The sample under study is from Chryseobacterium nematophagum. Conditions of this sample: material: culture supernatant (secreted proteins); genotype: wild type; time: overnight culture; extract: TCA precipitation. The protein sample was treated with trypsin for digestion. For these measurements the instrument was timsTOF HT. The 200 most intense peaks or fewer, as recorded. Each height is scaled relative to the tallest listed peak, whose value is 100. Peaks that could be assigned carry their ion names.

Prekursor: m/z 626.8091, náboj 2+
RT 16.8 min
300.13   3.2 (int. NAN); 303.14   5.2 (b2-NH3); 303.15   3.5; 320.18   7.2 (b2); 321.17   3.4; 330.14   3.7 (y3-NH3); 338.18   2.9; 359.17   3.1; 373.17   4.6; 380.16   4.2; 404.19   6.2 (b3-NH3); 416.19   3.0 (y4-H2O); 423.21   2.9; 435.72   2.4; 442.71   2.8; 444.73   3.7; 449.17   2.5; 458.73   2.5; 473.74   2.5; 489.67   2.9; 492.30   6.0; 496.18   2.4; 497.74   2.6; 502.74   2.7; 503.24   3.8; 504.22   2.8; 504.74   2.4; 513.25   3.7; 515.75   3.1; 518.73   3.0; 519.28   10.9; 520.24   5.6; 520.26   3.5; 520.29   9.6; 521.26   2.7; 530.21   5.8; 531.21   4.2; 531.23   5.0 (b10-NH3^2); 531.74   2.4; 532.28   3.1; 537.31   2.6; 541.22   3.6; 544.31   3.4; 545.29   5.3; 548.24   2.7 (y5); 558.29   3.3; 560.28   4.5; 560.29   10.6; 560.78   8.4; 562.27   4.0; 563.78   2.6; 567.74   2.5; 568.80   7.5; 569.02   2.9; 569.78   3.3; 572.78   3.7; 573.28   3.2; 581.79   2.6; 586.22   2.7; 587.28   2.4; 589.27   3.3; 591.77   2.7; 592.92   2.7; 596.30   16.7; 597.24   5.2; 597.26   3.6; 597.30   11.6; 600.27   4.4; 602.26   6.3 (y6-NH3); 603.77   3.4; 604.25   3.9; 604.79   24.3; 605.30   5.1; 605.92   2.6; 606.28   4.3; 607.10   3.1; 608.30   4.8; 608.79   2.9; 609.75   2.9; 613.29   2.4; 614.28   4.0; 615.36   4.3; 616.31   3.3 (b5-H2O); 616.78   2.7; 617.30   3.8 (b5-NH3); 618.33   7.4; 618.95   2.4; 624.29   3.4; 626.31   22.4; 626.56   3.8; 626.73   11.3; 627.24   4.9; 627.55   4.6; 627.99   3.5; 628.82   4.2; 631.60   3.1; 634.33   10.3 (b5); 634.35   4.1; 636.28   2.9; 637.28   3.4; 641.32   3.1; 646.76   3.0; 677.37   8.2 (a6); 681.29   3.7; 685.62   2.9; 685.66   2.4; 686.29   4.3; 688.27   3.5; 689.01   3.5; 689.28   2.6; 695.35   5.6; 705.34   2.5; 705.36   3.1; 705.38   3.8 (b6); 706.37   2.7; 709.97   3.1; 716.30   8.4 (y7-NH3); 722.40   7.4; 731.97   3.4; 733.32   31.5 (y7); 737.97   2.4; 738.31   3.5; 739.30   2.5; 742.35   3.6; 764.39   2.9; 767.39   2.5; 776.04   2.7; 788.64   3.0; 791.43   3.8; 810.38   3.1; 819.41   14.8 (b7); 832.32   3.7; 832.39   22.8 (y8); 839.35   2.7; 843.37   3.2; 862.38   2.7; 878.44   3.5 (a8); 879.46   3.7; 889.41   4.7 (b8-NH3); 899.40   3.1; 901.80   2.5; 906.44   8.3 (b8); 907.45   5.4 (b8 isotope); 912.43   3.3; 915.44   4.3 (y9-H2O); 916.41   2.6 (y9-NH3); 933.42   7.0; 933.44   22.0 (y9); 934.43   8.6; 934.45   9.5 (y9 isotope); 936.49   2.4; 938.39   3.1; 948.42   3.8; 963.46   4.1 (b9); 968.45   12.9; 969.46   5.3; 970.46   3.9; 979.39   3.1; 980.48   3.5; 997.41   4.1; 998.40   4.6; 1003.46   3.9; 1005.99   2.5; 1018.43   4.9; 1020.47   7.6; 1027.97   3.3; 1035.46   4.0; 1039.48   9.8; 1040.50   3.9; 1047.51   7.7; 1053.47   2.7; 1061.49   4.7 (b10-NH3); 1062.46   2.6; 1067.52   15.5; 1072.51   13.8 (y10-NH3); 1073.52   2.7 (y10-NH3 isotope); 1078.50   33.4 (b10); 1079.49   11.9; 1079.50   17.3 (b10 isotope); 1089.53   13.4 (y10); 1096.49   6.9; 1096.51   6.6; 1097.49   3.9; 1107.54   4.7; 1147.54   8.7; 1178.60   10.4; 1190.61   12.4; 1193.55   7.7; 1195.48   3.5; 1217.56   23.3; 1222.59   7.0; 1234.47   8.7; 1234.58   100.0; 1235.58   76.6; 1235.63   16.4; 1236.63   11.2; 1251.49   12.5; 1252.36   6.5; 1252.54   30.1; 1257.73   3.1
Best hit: YRTVNANSGDR
P(correct): 99%
Modifications: none
Theoretical neutral mass: 1251.5956 Da
Mass error: +6.4 ppm
Intensity explained: 23%
Bond coverage: 10 of 10
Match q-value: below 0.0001
Precursor neutral mass: 1251.604 Da